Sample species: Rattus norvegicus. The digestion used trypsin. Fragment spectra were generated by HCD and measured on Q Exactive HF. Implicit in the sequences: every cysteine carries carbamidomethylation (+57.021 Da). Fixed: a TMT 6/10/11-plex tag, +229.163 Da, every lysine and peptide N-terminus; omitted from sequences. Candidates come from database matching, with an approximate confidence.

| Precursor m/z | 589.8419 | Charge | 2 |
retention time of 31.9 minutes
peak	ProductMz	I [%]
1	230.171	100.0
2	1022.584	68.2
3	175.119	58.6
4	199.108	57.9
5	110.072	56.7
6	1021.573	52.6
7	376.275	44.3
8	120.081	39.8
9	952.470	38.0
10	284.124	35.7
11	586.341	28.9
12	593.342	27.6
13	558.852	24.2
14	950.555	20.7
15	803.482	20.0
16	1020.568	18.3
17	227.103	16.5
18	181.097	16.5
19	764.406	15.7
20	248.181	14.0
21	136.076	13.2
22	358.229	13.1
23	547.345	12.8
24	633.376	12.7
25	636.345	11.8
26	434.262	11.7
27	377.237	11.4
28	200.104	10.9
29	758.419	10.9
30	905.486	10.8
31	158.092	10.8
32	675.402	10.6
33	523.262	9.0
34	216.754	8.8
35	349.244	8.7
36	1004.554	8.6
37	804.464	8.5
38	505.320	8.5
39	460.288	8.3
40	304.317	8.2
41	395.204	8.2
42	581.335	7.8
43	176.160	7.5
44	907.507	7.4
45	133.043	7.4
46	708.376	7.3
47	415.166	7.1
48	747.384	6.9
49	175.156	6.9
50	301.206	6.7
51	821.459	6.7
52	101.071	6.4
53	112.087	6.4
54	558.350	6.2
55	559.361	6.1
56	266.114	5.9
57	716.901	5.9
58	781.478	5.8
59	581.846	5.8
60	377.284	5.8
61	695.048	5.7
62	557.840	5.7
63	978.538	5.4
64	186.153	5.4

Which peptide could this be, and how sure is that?
QIDATFVR
Confidence in the match: 99%

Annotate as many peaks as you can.
175.119 -> y1 | 593.342 -> y5 | 708.376 -> y6 | 821.459 -> y7 | 358.229 -> b1 | 586.341 -> b3 | 758.419 -> b5 | 905.486 -> b6 | 1004.554 -> b7 | 158.092 -> y1-NH3 | 558.350 -> a3 | 581.335 -> parent-NH3(2+) | 101.071 -> imm(Q) | 112.087 -> imm(R-NH3) | 120.081 -> imm(F) | 230.171 -> whole tag

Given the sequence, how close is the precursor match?
A theoretical m/z of 589.8402 puts the error at +2.9 ppm.

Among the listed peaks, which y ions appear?
y1, y5, y6 and y7.

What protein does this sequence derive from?
Protein phosphatase 1 regulatory subunit 7 (Ppp1r7, Q5HZV9), residues 352 to 359; it is shared, with other genes numbering 1.